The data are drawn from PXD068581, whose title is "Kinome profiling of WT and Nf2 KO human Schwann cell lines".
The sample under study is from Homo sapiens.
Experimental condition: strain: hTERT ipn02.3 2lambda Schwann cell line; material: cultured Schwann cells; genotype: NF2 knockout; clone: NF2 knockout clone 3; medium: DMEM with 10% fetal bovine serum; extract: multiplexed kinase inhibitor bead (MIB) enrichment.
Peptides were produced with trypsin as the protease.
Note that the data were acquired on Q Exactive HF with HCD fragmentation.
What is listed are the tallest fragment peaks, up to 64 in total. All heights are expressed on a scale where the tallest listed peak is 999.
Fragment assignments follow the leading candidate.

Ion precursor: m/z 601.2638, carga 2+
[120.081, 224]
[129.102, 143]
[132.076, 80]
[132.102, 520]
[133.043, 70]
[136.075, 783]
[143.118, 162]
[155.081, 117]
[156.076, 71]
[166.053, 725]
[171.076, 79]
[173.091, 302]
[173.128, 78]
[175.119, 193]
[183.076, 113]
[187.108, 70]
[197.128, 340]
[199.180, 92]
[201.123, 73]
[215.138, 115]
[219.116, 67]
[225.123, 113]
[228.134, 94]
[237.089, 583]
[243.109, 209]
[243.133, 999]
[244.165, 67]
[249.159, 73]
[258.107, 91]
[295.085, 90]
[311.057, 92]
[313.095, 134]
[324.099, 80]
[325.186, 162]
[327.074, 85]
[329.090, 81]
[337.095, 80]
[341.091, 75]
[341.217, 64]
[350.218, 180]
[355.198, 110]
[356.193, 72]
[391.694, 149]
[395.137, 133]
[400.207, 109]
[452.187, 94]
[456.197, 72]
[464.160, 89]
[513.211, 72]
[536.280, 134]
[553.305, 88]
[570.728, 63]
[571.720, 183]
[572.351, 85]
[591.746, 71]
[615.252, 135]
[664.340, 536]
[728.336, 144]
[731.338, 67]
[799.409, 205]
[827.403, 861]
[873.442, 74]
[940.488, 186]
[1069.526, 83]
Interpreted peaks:
166.053 → y1 +M[+15.9949]
237.089 → y2 +A
258.107 → b3 +EAG
183.076 → b2-H2O
513.211 → b5-H2O
173.091 → a2
395.137 → int C[+57.0215]YA
133.043 → imm C(cam)
136.075 → imm Y
Sequence: EAGIC[+57.0215]YASIAM[+15.9949]
Estimated confidence: speculative